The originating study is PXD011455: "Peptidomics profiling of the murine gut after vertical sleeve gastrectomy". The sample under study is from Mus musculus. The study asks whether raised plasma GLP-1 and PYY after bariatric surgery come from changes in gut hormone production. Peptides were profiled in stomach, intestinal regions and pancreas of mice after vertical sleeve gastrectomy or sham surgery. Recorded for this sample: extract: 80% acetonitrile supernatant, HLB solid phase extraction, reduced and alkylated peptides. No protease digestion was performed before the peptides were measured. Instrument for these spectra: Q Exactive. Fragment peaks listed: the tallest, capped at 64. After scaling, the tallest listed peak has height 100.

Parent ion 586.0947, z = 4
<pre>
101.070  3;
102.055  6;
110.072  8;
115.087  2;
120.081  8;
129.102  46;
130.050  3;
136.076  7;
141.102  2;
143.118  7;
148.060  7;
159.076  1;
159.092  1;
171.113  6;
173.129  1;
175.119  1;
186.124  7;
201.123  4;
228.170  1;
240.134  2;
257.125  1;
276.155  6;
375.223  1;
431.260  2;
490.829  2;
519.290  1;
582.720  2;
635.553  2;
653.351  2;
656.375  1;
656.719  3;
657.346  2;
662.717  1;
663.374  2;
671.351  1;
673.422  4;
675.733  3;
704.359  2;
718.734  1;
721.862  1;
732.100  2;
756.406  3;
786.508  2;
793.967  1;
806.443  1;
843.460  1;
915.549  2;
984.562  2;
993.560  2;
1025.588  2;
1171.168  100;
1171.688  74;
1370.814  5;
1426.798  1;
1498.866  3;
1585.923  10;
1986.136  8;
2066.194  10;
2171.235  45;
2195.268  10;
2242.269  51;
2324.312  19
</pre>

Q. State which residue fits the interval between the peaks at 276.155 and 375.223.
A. The spacing of 99.068 matches valine (V), whose residue mass is 99.068.

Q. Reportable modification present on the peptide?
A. None.

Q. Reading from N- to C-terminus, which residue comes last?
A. Glutamate (E)

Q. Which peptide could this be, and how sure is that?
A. VAGKGETLSKAQKQELGKLVKE
Posterior probability: 0.99

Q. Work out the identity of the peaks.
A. y1 148.060, y2 276.155, y3 375.223, y6 673.422, y7 786.508, y8 915.549, y14 1585.923, y18 1986.136, y18^2 993.560, y18^3 662.717, y20 2171.235, y21 2242.269, b2 171.113, b9 843.460, b14 1426.798, b15^3 519.290, b19^3 656.375, b20 2066.194, b21^3 732.100, y1-H2O 130.050, y9-H2O 1025.588, y18-H2O^2 984.562, a2 143.118, precursor^2 1171.168, internal LS-CO 173.129, internal GK 186.124, internal LS 201.123, internal VK 228.170, Q immonium 101.070, E immonium 102.055

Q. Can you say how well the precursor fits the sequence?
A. With a calculated m/z of 586.0917, the error comes to +5.1 ppm.

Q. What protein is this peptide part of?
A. RIKEN cDNA 5430402E10 gene (5430402E10Rik, Q9D3N5), residues 133 to 154 (other genes whose proteins hold it: 1).

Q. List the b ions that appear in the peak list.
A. b2, b9, b14, b15, b19, b20 and b21.

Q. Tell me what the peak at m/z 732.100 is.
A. m/z 732.100 is identified as b21^3, representing the first 21 residues (VAGKGETLSKAQKQELGKLVK), charge 3+.